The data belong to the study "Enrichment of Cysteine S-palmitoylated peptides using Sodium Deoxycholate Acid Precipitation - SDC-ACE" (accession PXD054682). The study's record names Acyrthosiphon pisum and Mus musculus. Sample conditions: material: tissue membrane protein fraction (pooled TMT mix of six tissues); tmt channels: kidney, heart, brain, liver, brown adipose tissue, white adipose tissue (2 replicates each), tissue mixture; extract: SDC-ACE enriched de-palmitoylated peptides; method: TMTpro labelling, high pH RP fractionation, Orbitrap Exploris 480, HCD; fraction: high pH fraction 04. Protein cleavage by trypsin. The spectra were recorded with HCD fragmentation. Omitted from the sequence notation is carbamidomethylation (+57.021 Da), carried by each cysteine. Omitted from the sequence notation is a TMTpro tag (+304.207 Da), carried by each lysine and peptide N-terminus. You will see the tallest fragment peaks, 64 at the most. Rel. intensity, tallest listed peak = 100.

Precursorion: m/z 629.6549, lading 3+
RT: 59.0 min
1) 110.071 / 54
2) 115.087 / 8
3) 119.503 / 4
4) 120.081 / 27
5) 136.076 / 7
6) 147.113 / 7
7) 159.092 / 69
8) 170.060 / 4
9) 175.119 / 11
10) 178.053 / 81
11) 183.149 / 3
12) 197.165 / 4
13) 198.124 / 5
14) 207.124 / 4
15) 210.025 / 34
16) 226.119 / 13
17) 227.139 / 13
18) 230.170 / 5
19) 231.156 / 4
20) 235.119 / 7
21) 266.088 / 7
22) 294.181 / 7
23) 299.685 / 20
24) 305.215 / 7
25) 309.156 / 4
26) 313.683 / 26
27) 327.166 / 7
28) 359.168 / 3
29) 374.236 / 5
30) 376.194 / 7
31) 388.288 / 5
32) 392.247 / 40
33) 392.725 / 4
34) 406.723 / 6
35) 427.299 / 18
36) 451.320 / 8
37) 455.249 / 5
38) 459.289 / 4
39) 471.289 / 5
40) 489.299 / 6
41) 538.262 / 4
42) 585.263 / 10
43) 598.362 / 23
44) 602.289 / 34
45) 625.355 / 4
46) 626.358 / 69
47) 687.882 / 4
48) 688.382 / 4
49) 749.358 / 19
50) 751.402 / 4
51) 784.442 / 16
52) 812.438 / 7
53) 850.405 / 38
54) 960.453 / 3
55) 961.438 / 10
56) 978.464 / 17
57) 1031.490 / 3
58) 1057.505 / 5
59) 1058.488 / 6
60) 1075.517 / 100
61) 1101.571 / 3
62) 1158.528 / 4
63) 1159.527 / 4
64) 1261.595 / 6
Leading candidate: SPHWPQTFPENSR
Confidence: 99%
Mods: only the fixed ones
Formula: C79[13C]7H124N22[15N]2O24
Monoisotopic mass: 1885.9396 Da
Bonds covered: 10 of 12
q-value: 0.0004
Protein: Cubilin (Cubn, Q9JLB4)
Residues: 2818-2830
Protein's organism: Mus musculus
Residues whose order the peaks leave open: P9-E10, N11-S12
What each peak is: immonium H (110.071) | immonium F (120.081) | immonium W (159.092) | y1 (175.119) | internal PQ-CO (198.124) | internal PH-CO (207.124) | internal PQ (226.119) | internal PH (235.119) | cleaved tag (305.215) | internal PQT-H2O (309.156) | b3(2+) (313.683) | internal PQT (327.166) | y3-NH3 (359.168) | y3 (376.194) | b1 (392.247) | b4(2+) (406.723) | b5(2+) (455.249) | b2-H2O (471.289) | b2 (489.299) | y9(2+) (538.262) | y5-NH3 (585.263) | a3 (598.362) | y5 (602.289) | b3 (626.358) | y6 (749.358) | a4 (784.442) | b4 (812.438) | y7 (850.405) | y8-H2O (960.453) | y8-NH3 (961.438) | y8 (978.464) | y9-H2O (1057.505) | y9-NH3 (1058.488) | y9 (1075.517) | y10 (1261.595)